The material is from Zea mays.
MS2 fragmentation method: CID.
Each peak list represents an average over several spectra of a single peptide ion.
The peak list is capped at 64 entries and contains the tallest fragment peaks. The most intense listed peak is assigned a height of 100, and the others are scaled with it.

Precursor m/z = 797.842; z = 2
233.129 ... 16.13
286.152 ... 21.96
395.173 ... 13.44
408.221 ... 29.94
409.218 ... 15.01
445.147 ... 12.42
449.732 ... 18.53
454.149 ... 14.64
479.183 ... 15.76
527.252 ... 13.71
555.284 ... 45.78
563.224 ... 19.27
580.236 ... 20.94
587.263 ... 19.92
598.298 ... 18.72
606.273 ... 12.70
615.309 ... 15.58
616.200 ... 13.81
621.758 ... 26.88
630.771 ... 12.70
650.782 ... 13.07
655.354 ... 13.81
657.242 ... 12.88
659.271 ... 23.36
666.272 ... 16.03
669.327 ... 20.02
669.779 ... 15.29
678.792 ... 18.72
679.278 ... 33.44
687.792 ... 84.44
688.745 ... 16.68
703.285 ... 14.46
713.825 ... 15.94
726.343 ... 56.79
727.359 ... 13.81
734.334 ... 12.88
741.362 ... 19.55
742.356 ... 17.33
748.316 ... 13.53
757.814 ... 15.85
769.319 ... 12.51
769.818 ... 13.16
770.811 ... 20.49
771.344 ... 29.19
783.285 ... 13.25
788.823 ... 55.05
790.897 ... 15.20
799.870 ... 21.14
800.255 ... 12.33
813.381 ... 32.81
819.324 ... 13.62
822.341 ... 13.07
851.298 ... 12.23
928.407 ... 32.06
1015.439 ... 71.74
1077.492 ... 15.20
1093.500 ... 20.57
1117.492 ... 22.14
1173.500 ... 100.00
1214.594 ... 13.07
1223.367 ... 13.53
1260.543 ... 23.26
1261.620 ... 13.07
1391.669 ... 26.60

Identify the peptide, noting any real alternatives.
1. GYGGSGTSDSGNFGGFK (99%)

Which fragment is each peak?
408.22 y4+ | 409.22 y4+ iso1 | 479.18 b6+ | 555.28 y5+ | 580.24 b7+ | 587.26 y12++ | 621.76 y13-H2O++ | 630.77 y13++ | 650.78 y14-NH3++ | 659.27 y14++ | 669.33 y6+ | 678.79 y15-H2O++ | 679.28 y15-NH3++ | 687.79 y15++ | 726.34 y7+ | 727.36 y7+ iso1 | 769.32 y16++ | 769.82 y16++ iso1 | 788.82 p-H2O++ | 813.38 y8+ | 851.30 b10-H2O+ | 928.41 y9+ | 1015.44 y10+ | 1173.50 y12+ | 1260.54 y13+

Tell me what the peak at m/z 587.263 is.
m/z: 587.263 | Ion: y12++ | Description: the last 12 residues (GTSDSGNFGGFK), charge 2+